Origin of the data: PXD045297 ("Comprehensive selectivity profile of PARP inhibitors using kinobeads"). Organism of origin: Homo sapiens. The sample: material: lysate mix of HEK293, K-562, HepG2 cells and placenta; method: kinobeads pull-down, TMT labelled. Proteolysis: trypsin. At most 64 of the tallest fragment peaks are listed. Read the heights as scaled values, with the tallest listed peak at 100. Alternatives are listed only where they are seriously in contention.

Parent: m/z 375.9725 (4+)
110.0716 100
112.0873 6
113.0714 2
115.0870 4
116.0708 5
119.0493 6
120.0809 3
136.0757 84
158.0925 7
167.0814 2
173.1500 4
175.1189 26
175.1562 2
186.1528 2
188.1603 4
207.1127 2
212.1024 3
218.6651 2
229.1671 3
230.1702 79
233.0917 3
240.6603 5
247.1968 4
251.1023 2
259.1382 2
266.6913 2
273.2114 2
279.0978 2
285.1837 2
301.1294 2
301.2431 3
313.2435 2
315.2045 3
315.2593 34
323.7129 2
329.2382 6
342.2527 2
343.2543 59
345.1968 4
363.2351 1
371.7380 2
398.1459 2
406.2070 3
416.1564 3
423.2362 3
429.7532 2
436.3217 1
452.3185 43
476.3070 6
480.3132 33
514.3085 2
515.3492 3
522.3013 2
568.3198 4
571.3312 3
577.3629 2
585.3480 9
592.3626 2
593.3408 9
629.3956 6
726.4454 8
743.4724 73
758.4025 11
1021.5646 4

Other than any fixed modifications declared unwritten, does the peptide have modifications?
Affirmative: a TMT 6/10/11-plex tag on the N-terminus and a TMT 6/10/11-plex tag on K7.

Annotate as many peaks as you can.
- 175.1189: y1+
- 266.6913: y2++
- 323.7129: y3++
- 743.4724: y4+
- 429.7532: y5++
- 1021.5646: y6+
- 343.2543: b1+
- 480.3132: b2+
- 240.6603: b2++
- 758.4025: b4+
- 158.0925: y1-NH3+
- 515.3492: y2-NH3+
- 629.3956: y3-NH3+
- 726.4454: y4-NH3+
- 315.2593: a1+
- 452.3185: a2+
- 212.1024: internal-PN
- 251.1023: internal-YD-CO
- 279.0978: internal-YD
- 301.1294: internal-HY
- 416.1564: internal-HYD
- 110.0716: H immonium
- 112.0873: R-NH3 immonium
- 136.0757: Y immonium
- 230.1702: tag ion

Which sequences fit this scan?
(tmt)-LHYDPNK(tmt)R
Confidence: near certain, 99%

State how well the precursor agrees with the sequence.
Computed m/z 375.9726, giving -0.4 ppm error.

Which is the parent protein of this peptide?
Cyclin-dependent kinase 2 (CDK2, P24941), residues 267 to 274.

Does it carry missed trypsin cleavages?
Missed after K7; count 1.

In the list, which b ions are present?
b1, b2 and b4.